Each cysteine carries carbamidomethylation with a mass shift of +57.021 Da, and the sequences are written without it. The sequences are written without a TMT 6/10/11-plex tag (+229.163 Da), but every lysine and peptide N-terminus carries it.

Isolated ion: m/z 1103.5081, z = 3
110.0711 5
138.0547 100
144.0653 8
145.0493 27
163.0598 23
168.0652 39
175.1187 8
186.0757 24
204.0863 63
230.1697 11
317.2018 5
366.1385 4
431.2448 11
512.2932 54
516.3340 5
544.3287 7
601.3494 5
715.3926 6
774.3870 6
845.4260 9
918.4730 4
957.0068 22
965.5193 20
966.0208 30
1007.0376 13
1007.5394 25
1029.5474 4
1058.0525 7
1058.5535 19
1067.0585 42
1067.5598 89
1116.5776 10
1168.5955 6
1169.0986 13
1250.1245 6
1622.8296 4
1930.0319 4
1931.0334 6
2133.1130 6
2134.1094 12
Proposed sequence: SNLGN[Glycan:HexNAc2Hex6]VSALAFDHLSR
ID confidence: 90%
Precursor error: -0.1 ppm; Explained intensity: 80%; Cleavages seen: 11 of 15; Observed mass: 3307.502 Da
Peak assignments:
110.0711 → imm(H)
138.0547 → HexNAc fragment
144.0653 → HexNAc fragment
168.0652 → HexNAc-2H2O
175.1187 → y_1
186.0757 → HexNAc-H2O
204.0863 → HexNAc
230.1697 → whole tag
317.2018 → b_1
366.1385 → HexHexNAc
431.2448 → b_2
512.2932 → y_4
516.3340 → a_3
544.3287 → b_3
601.3494 → b_4
715.3926 → b_5
774.3870 → y_6
845.4260 → y_7
965.5193 → Y0²⁺
966.0208 → Y0²⁺ isotope
1029.5474 → y_9
1067.0585 → Y1²⁺
1067.5598 → Y1²⁺ isotope
1116.5776 → y_10
1168.5955 → Y2²⁺
1169.0986 → Y2²⁺ isotope
1930.0319 → Y0
1931.0334 → Y0 isotope
2133.1130 → Y1
2134.1094 → Y1 isotope

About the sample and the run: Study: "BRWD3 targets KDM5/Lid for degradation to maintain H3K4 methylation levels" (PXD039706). Taxonomy: Drosophila melanogaster. Conditions of this sample: material: embryos; time: 18-24 h after egg laying; extract: anti-HA immunoprecipitation; mixed conditions: BRWD3-HA IP and Oregon-R control IP, 3 replicates each. Proteins were subjected to digestion with trypsin. Measured on Orbitrap Fusion (HCD).